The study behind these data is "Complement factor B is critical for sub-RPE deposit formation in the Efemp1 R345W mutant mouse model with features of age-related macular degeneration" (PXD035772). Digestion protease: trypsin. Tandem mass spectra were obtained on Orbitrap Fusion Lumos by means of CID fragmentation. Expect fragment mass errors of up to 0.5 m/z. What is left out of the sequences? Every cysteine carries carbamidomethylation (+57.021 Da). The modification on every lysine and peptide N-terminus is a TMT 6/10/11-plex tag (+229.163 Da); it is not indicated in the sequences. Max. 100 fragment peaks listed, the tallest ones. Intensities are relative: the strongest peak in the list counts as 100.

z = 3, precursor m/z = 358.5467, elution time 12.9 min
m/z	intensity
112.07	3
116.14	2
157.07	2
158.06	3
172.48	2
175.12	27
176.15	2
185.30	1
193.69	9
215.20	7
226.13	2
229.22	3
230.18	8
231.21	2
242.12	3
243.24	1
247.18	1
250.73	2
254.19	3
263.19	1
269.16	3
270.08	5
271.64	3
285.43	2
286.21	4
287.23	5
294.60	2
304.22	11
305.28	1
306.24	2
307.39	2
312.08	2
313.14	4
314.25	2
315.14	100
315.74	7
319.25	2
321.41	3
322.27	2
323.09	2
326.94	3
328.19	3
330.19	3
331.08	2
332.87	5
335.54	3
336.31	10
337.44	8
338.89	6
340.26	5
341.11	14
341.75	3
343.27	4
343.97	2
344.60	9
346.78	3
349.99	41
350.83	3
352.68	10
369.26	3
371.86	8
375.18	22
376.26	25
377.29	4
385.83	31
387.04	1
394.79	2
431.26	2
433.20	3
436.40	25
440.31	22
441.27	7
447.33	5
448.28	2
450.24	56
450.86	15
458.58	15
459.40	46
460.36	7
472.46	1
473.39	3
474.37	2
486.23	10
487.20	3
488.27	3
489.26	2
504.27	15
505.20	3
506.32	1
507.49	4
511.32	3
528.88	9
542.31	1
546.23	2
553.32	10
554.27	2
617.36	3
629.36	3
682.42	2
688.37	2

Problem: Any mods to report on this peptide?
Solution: No modification to report.

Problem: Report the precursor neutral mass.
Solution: M = (m/z − 1.00728) × 3 = 1072.618 Da.

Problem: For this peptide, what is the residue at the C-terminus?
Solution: R = arginine.

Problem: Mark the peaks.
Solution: y1 175.12, b1++ 193.69, y2 304.22, y6++ 344.60, b4++ 349.99, parent-H2O+++ 352.68, y3 375.18, b5++ 385.83, b2-NH3 440.31, b6++ 450.24, y4-H2O 486.23, y4 504.27, y4 13C 505.20, b3-NH3 553.32, b3-NH3 13C 554.27, y5 617.36

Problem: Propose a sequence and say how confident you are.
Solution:
1. RALEAER, very strong

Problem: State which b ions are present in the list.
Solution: b1, b4, b5 and b6.

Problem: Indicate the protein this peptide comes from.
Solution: Chromodomain-helicase-DNA-binding protein 7 (Chd7, A2AJK6), residues 1939 to 1945 (not unique: other genes encoding it, 2).